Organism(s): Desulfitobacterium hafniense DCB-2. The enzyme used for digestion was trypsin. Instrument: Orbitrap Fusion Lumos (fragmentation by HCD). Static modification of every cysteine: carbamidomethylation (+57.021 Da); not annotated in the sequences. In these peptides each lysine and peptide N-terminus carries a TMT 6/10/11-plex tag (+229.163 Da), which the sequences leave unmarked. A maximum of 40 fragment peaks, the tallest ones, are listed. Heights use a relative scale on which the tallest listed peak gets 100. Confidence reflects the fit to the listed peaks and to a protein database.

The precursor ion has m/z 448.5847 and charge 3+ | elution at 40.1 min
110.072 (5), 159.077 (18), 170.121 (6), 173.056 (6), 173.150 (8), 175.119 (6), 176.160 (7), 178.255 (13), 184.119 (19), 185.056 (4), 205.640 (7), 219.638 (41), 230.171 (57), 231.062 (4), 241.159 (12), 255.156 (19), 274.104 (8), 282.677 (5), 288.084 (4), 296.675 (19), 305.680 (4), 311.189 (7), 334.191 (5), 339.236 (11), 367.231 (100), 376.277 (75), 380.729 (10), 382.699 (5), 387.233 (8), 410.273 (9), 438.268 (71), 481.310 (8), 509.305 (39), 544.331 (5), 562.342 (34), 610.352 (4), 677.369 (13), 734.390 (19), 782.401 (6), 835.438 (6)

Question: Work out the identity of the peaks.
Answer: 367.231: b_1; 376.277: y_1; 438.268: b_2; 230.171: whole tag; 219.638: b_2 2+; 509.305: b_3; 562.342: y_3; 296.675: b_4-H2O 2+; 255.156: b_3 2+; 184.119: b_1 2+; 734.390: y_5; 159.077: internal TG; 677.369: y_4; 339.236: a_1; 410.273: a_2; 274.104: internal TGD; 481.310: a_3; 782.401: b_6; 835.438: y_6; 173.056: internal GD; 382.699: b_6-H2O 2+; 544.331: y_3-H2O; 110.072: immonium H; 334.191: b_5 2+; 610.352: b_4; 231.062: internal DD; 288.084: internal GDD; 305.680: b_4 2+

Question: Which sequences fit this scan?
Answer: HAATGDDAK
Probability: 0.99

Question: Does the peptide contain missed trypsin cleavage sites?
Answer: There are none.

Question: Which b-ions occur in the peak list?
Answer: b1, b2, b3, b4, b5 and b6.

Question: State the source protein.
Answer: 4Fe-4S ferredoxin-type domain-containing protein (Dhaf_3083, B8G045), residues 81 to 89.

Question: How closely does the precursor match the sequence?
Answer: Compared with the calculated m/z (448.5822), the error amounts to +5.6 ppm.